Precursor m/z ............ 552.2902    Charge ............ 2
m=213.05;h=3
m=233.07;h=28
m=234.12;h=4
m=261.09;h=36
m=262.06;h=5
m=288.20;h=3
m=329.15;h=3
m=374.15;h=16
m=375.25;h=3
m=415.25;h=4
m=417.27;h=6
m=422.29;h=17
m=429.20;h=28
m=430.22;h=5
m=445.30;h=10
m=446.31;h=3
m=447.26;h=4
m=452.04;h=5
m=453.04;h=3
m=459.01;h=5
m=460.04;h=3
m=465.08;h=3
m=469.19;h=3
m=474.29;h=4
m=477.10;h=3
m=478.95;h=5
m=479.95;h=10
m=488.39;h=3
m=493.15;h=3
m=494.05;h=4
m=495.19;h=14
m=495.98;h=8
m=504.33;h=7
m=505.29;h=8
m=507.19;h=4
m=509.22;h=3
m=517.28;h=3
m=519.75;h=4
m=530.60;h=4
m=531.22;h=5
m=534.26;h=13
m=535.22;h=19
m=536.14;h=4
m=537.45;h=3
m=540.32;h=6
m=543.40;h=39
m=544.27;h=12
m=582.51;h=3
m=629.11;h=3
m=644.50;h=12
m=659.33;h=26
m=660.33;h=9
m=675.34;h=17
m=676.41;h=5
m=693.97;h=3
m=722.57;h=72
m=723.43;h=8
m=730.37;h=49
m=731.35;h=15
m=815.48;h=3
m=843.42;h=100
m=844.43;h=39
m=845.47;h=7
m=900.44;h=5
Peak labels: y5 = 429.20, y6 +D = 544.27, y7 +D = 659.33, y8 +A = 730.37, y9 +L = 843.42, y9^2+ = 422.29, b2 +FL = 261.09, b3 +L = 374.15, b4 +A = 445.30, b6 +DD = 675.34, b9 +PGA = 900.44, a2 = 233.07, a4 = 417.27, parent-H2O^2+ = 543.40, b3 isotope = 375.25, y5 isotope = 430.22, b4 isotope = 446.31, y7 isotope = 660.33, b6 isotope = 676.41, y8 isotope = 731.35, y9 isotope = 844.43
Shortlist:
  FLLADDPGAGK, very high, 99%
Formula: C50H78N12O16; Calculated mass: 1102.5659 Da; Error: -0.0 ppm; Matched intensity: 61%; Measured neutral mass: 1102.566 Da; Order taken from the database: F1-L2, P7-A9, G10-K11

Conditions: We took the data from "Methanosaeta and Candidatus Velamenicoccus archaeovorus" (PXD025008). Experimental condition: run type: fraction series; organism: Methanosaeta and Candidatus Velamenicoccus archaeovorus (enrichment culture); material: cells; medium: methanogenic medium with limonene as carbon source; fraction: gel slice 02. The proteins had been digested by trypsin. Acquisition: CID on LTQ Orbitrap Velos. Expect fragment mass errors of up to 0.5 m/z.